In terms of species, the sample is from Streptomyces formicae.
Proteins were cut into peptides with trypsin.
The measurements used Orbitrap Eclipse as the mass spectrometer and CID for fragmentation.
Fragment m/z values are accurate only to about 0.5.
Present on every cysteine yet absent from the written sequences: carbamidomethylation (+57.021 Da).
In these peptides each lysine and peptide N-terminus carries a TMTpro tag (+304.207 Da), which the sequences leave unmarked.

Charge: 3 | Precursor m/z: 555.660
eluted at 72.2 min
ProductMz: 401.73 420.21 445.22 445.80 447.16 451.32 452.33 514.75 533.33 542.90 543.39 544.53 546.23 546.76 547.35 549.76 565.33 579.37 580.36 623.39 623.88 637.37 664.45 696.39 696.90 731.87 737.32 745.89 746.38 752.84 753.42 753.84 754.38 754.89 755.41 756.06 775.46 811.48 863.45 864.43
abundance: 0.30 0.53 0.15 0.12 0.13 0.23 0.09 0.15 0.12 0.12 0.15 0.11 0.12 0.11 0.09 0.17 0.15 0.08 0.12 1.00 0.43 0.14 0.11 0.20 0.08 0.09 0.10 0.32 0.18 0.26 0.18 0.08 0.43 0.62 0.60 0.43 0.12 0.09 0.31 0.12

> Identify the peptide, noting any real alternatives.
DLLRPELYSVR
Assignment confidence: 98%

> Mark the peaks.
637.37 (y5) | 863.45 (y7) | 623.39 (y10²⁺) | 420.21 (b1) | 533.33 (b2) | 401.73 (b4²⁺) | 514.75 (b6²⁺) | 696.39 (b9²⁺) | 745.89 (b10²⁺) | 549.76 (precursor-H2O³⁺) | 864.43 (y7 13C)

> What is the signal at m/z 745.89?
At m/z 745.89: b10²⁺, corresponding to the first 10 residues (DLLRPELYSV), charge 2+.

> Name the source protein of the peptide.
Putative exported protease (KY5_7658, A0A291QME0), residues 335 to 345.

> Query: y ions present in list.
y5, y7 and y10.